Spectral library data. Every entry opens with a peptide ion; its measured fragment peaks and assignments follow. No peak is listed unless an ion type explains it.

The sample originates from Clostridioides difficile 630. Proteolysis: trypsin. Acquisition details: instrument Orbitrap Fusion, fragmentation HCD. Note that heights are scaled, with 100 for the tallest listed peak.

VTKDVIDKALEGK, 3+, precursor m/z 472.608
147.113	23	y1+
173.128	65	a2+
186.124	26	y2-H2O+
187.107	35	y2-NH3+
201.124	29	b2+
204.134	100	y2+
215.101	16	int(DV)
230.150	38	int(TK)
244.129	33	int(KD)
315.166	48	y3-H2O+
333.177	36	y3+
345.175	21	int(TKD)
371.196	13	int(ALEG)
428.248	18	y4-H2O+
439.587	16	y12+++
444.245	36	b4+
446.260	29	y4+
517.297	75	y5+
543.317	27	b5+
544.307	32	y10++
608.351	33	y11++
645.398	41	y6+
658.872	26	y12++
760.421	54	y7+
873.511	52	y8+
954.559	14	y9-H2O+
1087.595	64	y10+
ID confidence: secure, 99%

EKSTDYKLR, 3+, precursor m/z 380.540
158.092	6	y1-NH3+
161.092	8	int(ST-CO)
171.076	13	int(ST-H2O)
175.119	61	y1+
189.087	6	int(ST)
200.139	10	y3-NH3++
240.134	30	b2-H2O+
271.175	8	y2-NH3+
281.670	5	y4-NH3++
286.103	10	int(STD-H2O)
288.203	100	y2+
290.184	22	y4++
304.114	5	int(STD)
327.169	9	b3-H2O+
398.222	7	y6++
399.274	12	y3-NH3+
416.298	88	y3+
543.237	7	b5-H2O+
579.362	37	y4+
694.390	28	y5+
795.435	8	y6+
882.462	6	y7+
ID confidence: secure, 99%

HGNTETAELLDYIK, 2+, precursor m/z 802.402
147.113	75	y1+
195.088	99	b2+
242.186	28	y2-H2O+
260.197	31	y2+
291.120	36	b3-H2O+
309.129	23	b3+
420.675	27	b8++
423.258	33	y3+
477.220	24	b9++
538.292	29	y4+
539.222	32	b5+
651.376	22	y5+
764.465	34	y6+
840.342	91	b8+
935.420	26	b9-H2O+
953.435	63	b9+
1164.515	21	b11-NH3+
1181.544	100	b11+
1344.591	31	b12+
ID confidence: secure, 99%

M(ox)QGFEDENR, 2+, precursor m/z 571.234
175.118	13	y1+
259.075	16	b2-NH3+
276.101	16	b2+
289.162	18	y2+
333.122	13	b3+
418.205	24	y3+
533.233	38	y4+
662.273	39	y5+
809.344	38	y6+
866.366	100	y7+
977.395	19	y8-NH3+
ID confidence: secure, 99%

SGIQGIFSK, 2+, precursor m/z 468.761
145.061	22	b2+
147.112	49	y1+
171.113	22	int(GI)
216.135	31	y2-H2O+
230.149	17	a3+
234.145	99	y2+
258.144	29	b3+
299.171	63	int(GIQ)
318.181	19	int(GIF)
381.215	92	y3+
551.319	100	y5+
661.368	38	y6-H2O+
662.350	92	y6-NH3+
679.374	52	y6+
ID confidence: secure, 99%